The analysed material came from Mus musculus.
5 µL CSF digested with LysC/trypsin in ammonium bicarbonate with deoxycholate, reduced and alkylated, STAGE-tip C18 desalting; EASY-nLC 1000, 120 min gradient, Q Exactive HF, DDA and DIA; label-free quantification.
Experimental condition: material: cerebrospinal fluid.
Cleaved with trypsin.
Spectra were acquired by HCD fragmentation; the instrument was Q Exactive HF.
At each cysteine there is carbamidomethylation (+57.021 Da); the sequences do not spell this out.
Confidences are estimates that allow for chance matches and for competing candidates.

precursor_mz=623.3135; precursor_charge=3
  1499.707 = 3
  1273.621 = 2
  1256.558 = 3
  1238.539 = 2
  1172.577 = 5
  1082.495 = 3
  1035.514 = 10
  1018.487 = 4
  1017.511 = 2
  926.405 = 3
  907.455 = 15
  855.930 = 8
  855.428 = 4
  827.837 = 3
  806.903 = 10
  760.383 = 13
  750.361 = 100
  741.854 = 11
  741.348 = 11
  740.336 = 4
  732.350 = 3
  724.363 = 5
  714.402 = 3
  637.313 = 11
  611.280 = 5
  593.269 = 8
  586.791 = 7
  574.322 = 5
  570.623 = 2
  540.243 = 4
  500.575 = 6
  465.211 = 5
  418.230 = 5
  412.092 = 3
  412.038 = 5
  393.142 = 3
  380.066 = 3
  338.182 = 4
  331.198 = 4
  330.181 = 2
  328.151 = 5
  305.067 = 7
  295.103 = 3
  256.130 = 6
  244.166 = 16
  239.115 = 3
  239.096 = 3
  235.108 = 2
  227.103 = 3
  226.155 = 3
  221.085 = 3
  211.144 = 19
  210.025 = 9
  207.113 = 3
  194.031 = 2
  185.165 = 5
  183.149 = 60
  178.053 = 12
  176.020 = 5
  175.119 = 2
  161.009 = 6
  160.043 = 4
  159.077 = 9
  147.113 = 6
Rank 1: SAPLPETHQFGEGVSSPK, probability 0.99
Mods: none; Share of listed intensity explained: 72%; Bond coverage: 13 of 17; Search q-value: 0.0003; Species: Mus musculus; Precursor neutral mass: 1866.919 Da; Order taken from the database: S1-A2, P5-E6, G11-E12, G13-V14
Fragment ions: 750.361 = y14(2+) | 183.149 = int PL-28 | 211.144 = int PL | 244.166 = y2 | 907.455 = y9 | 760.383 = y8 | 741.854 = y14-17(2+) | 637.313 = y12(2+) | 806.903 = y15(2+) | 1035.514 = y10 | 159.077 = b2 | 855.930 = y16(2+) iso1 | 593.269 = int PETHQ | 586.791 = y11(2+) | 256.130 = b3 | 147.113 = y1 | 1172.577 = y11 | 465.211 = int PETH | 574.322 = y6 | 418.230 = y4 | 328.151 = int PET | 1018.487 = y10-17 | 855.428 = y16(2+) | 331.198 = y3 | 740.336 = int PETHQF | 239.115 = int TH | 1499.707 = y14 | 227.103 = int PE | 226.155 = y2-18 | 570.623 = y16(3+) | 1273.621 = y12